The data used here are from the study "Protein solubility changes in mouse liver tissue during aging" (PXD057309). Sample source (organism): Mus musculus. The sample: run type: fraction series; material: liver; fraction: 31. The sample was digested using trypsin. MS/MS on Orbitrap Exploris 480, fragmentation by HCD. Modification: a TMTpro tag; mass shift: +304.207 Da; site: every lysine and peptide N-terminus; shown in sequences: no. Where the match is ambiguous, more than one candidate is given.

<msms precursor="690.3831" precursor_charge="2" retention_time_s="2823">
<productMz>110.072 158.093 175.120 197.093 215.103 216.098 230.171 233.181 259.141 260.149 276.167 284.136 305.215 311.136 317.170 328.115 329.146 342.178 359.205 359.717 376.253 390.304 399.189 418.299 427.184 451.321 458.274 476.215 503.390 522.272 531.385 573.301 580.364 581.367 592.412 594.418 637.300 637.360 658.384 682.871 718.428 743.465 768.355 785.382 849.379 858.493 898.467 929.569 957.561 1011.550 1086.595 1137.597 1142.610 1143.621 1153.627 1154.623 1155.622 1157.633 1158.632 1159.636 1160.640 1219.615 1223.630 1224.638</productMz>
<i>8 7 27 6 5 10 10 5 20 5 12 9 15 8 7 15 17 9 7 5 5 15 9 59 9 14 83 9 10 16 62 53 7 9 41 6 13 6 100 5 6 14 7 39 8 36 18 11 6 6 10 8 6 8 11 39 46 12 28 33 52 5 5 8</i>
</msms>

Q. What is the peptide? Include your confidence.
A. LIPDDVM(ox)TR
Posterior probability: 0.99

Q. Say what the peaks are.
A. 158.09 (y1-NH3), 175.12 (y1), 259.14 (y2-NH3), 276.17 (y2), 305.22 (intact tag), 328.12 (internal PDD), 359.21 (y3-CH4SO), 390.30 (a1), 418.30 (b1), 427.18 (internal PDDV), 458.27 (y4-CH4SO), 503.39 (a2), 522.27 (y4), 531.39 (b2), 573.30 (y5-CH4SO), 637.30 (y5), 658.38 (p-CH4SO(2+)), 743.47 (b4), 785.38 (y7-CH4SO), 849.38 (y7), 858.49 (b5), 898.47 (y8-CH4SO), 929.57 (a6), 957.56 (b6), 1086.60 (b7-H2O)

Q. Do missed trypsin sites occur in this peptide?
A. The peptide contains none.